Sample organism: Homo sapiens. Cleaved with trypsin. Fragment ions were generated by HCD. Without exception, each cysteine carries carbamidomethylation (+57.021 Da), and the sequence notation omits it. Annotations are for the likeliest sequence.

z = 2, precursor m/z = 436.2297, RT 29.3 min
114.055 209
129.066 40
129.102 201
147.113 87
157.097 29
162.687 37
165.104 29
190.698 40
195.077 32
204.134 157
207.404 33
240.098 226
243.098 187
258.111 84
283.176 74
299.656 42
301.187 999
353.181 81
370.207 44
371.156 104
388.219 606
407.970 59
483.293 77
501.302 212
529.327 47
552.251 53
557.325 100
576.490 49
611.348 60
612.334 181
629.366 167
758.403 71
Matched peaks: y1 +K (147.11), y2 +G (204.13), y3 +P (301.19), y4 +S (388.22), y5 +L (501.30), y6 +Q (629.37), y7 +E (758.40), b1 +(ac)-A (114.06), b2 +E (243.10), b3 +Q (371.16), y1-H2O (129.10), y3-H2O (283.18), y4-H2O (370.21), y5-H2O (483.29), y6-H2O (611.35), y6-NH3 (612.33)
Plausible peptides:
1) (ac)-AEQLSPGK	confident, 99%
Modifications: acetylation on the N-terminus; Elemental formula: C37H62N10O14; Monoisotopic mass: 870.4447 Da; Precursor error: +0.2 ppm; Intensity explained: 78%; Source protein: E3 ubiquitin-protein ligase RNF113A (RNF113A, O15541); Protein positions: 2-9; Protein's organism: Homo sapiens; Residues the ladder does not order: none